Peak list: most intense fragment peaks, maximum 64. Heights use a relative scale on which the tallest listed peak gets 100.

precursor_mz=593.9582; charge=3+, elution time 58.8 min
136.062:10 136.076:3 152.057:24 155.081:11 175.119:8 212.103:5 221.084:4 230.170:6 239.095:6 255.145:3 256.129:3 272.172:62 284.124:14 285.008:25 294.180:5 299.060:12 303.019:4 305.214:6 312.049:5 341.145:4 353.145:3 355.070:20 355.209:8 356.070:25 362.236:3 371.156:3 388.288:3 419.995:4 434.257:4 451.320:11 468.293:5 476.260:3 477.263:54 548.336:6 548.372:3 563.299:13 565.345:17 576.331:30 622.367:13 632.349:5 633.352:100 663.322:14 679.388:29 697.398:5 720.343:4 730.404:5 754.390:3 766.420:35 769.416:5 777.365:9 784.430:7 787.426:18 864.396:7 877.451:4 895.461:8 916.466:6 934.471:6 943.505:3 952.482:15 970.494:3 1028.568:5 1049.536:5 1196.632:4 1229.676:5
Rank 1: [TMTpro]-GDVGPGESGGPLT[Phospho]PR, almost certain
Chemical formula: C66[13C]7H120N19[15N]2O28P | Calculated mass: 1778.8525 Da | Mass error: +0.2 ppm | Source protein: ETS domain-containing transcription factor ERF (Erf, P70459) | Location: 517-531 | Taxon: Mus musculus | Observed mass: 1778.853 Da | Order not shown by the fragments: P11-T13
Fragment annotation: 155.081 int(GP), 175.119 y1, 212.103 int(GPG), 255.145 y2-NH3, 272.172 y2, 284.124 int(PGE), 305.214 whole tag, 341.145 int(GPGE), 355.209 y3-H3PO4, 362.236 b1, 371.156 int(PGES), 468.293 y4-H3PO4, 477.263 b2, 548.336 a3, 565.345 y5-H3PO4, 576.331 b3, 622.367 y6-H3PO4, 633.352 b4, 663.322 y5, 679.388 y7-H3PO4, 720.343 y6, 730.404 b5, 766.420 y8-H3PO4, 769.416 b6-H2O, 777.365 y7, 787.426 b6, 864.396 y8, 895.461 y9-H3PO4, 916.466 b7, 952.482 y10-H3PO4, 1049.536 y11-H3PO4

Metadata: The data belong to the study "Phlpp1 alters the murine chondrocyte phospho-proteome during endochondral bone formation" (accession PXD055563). The sample material stems from Mus musculus. Conditions of this sample: material: chondrocytes; extract: phosphopeptide enriched (Fe-NTA); fraction: 07. Protein cleavage by trypsin. Source instrument: Orbitrap Fusion Lumos.